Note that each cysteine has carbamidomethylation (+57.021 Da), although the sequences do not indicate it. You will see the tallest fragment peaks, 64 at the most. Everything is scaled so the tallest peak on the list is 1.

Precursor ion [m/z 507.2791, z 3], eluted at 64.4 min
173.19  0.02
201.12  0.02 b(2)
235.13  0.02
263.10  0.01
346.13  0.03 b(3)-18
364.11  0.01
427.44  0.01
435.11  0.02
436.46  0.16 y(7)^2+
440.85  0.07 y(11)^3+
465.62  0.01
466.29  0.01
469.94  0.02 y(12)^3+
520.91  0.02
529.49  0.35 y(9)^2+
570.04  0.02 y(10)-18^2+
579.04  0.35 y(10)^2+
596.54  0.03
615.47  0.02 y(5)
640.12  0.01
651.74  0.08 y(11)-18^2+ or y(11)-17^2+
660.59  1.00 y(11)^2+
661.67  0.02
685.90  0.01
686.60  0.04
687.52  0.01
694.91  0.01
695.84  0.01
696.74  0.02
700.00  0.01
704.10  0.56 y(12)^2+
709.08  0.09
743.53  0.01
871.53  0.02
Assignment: ISYVADKQQSRPK (prob. 99%)
Mods: none
Elemental formula: C66H110N20O21
Theoretical neutral mass: 1518.8154 Da
Precursor error: +0.0 ppm
Bonds covered: 6 of 12
From protein: Acrosomal protein KIAA1210 (KIAA1210, Q9ULL0)
Position in protein: 1535-1547
Protein's organism: Homo sapiens
Measured neutral mass: 1518.815 Da
Stretches of unproven order: A5-D6, K7-Q8, Q9-K13

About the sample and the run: This sample is of Homo sapiens origin. Recorded for this sample: material: testis decellularized extracellular matrix; clinical group: idiopathic non-obstructive azoospermia; extract: urea/thiourea/CHAPS/Zwittergent solubilized ECM proteins, tryptic FASP digest. Proteolysis: trypsin. Instrument = LTQ Orbitrap. Fragment tolerance: 0.5 m/z.